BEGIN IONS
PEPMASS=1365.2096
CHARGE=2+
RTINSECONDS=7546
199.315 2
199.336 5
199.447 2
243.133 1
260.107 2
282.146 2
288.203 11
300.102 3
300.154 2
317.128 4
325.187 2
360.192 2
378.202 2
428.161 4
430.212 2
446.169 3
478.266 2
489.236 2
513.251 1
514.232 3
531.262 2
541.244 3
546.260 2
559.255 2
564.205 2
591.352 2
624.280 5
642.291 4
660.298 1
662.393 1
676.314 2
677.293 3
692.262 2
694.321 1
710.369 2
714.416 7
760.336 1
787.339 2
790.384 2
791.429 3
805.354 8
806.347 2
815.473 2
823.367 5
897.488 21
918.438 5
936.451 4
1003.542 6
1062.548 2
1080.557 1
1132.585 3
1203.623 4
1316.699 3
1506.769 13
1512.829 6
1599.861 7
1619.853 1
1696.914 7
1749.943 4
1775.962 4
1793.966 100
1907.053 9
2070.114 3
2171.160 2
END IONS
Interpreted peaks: y(2) +IR 288.20, y(6) 714.42, y(9) +STT 1003.54, y(10) +E 1132.59, y(11) +A 1203.62, y(12) +L 1316.70, y(14) +PV 1512.83, y(15) +S 1599.86, y(16) +P 1696.91, y(17) +P 1793.97, y(17)(2+) 897.49, y(18) +L 1907.05, y(19) +Y 2070.11, y(20) +T 2171.16, b(4) 446.17, b(5) +L 559.26, b(6) +T 660.30, b(7) +Y 823.37, b(8) +L 936.45, y(15)-H2O(2+) 791.43, y(17)-H2O 1775.96, b(3)-H2O 300.10, b(4)-H2O 428.16, b(5)-H2O 541.24, b(6)-H2O 642.29, b(7)-H2O 805.35, b(7)-NH3 806.35, b(8)-H2O 918.44, a(5) 531.26, int(MQ) 260.11, int(PPS) 282.15, int(TTP) 300.15, int(GMQ) 317.13, int(LTY-H2O) 360.19, int(LTY) 378.20, int(GMQL) 430.21, int(PPSPV) 478.27, int(PPSPVL) 591.35
Best hit: EGMQLTYLPPSPVLAESTTPITDIR - 0.99
PTMs: none
Molecular formula: C121H197N29O40S
Theoretical neutral mass: 2728.3993 Da
Cleavages seen: 14 of 24
Source protein: Nardilysin (Nrdc, Q8BHG1)
Organism: Mus musculus
Residues the ladder does not order: E1-Q4, P12-V13, S17-T19, P20-D23, I24-R25

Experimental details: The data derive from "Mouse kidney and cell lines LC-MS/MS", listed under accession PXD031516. Sampled organism(s): Mus musculus. Conditions of this sample: genotype: wild type. Digested with trypsin. Fragmentation was carried out by HCD.